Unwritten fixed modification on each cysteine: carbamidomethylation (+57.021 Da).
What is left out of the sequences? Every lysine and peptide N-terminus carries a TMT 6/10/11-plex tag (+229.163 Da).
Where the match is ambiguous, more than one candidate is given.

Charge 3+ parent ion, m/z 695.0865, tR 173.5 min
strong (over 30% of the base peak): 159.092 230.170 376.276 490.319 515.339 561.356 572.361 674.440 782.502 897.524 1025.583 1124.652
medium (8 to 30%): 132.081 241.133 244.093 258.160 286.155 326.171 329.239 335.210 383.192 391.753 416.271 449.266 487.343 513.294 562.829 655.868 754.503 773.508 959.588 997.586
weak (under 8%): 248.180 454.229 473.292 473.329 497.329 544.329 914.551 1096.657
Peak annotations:
376.276 → y1
490.319 → y2
561.356 → y3
674.440 → y4
773.508 → y5
959.588 → y6
329.239 → b1
416.271 → b2
515.339 → b3
572.361 → b4
782.502 → b6
897.524 → b7
1025.583 → b8
1124.652 → b9
473.292 → y2-NH3
544.329 → y3-NH3
497.329 → b3-H2O
487.343 → a3
754.503 → a6
997.586 → a8
1096.657 → a9
244.093 → DQ internal
258.160 → VW-CO internal
286.155 → VW internal
326.171 → PLD internal
383.192 → GPLD internal
454.229 → PLDQ internal
159.092 → imm(W)
230.170 → cleaved tag
Candidate: VSVGPLDQVWVIANK
Confidence in the match: very likely
Mods: only the fixed ones
Formula: C91[13C]8H161N21[15N]2O25
Theoretical neutral mass: 2082.2243 Da
Precursor mass error: +6.4 ppm
Share of listed intensity explained: 87%
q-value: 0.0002
Protein's organism: Homo sapiens
Residues whose order the peaks leave open: P5-L6

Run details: Sample species: Homo sapiens. Sample details: material: lung tissue; clinical group: never-smoker lung adenocarcinoma without EGFR or ALK alteration; extract: tryptic peptides, high-pH reversed-phase fraction, global proteome; fraction: 21. Cleavage enzyme: trypsin. Recorded with HCD fragmentation (instrument: Q Exactive).